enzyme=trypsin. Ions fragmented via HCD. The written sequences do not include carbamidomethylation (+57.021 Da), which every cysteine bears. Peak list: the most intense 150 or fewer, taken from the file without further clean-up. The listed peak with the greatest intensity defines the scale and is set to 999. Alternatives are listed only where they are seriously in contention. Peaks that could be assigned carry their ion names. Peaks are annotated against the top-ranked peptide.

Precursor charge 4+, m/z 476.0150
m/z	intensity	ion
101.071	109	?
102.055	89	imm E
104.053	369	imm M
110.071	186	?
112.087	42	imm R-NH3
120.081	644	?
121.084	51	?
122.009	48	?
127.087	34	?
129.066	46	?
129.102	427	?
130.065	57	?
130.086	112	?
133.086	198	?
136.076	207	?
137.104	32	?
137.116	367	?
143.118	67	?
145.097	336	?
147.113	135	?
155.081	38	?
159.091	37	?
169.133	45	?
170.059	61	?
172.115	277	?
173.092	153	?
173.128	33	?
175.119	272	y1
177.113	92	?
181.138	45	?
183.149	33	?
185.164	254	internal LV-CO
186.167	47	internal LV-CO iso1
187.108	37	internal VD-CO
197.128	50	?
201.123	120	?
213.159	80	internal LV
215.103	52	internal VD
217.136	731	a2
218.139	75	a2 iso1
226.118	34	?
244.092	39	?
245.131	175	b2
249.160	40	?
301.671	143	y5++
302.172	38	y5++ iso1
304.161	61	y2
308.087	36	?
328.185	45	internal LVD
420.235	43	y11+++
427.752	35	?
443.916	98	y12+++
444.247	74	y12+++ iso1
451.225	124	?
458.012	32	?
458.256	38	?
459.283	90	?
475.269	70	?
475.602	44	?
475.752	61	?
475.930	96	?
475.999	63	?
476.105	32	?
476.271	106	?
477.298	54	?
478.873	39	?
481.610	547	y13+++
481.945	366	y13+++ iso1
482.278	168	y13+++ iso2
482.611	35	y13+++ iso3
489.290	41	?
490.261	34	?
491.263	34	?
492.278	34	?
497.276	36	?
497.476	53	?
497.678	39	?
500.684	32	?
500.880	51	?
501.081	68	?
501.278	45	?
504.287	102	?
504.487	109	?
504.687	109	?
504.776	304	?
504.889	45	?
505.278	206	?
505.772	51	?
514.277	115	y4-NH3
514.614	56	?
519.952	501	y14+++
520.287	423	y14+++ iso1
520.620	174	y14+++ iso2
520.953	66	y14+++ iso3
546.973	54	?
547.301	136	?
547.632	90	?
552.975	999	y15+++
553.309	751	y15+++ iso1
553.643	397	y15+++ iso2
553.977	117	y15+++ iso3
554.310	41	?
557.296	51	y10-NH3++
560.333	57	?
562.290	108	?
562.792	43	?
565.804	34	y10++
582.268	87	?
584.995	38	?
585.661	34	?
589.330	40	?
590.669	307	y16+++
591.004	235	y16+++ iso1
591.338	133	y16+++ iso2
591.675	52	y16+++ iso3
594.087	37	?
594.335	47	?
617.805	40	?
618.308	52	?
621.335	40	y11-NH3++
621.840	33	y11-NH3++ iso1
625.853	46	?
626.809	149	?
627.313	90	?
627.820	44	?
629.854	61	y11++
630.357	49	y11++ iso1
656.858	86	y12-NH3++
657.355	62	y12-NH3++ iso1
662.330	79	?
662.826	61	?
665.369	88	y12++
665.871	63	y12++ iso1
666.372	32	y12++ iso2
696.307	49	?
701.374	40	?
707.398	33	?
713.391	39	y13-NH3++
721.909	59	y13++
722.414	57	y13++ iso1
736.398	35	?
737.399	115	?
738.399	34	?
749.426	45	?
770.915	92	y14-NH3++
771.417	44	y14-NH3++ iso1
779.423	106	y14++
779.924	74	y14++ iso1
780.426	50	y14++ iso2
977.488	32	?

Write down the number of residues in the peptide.
Peptide length = 17 residues.

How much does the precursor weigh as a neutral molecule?
1900.031 Da [(m/z − 1.00728) × 4].

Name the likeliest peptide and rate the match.
MLVDLAKSRGVEAARER, probability 99%

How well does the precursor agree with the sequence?
The computed m/z is 476.0151; the error is therefore -0.2 ppm.

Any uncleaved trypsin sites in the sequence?
Missed cleavages: 3; C-terminal to K7, R9 and R15.

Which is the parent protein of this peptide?
Glucose-6-phosphate isomerase (GPI, P06744), residues 67 to 83.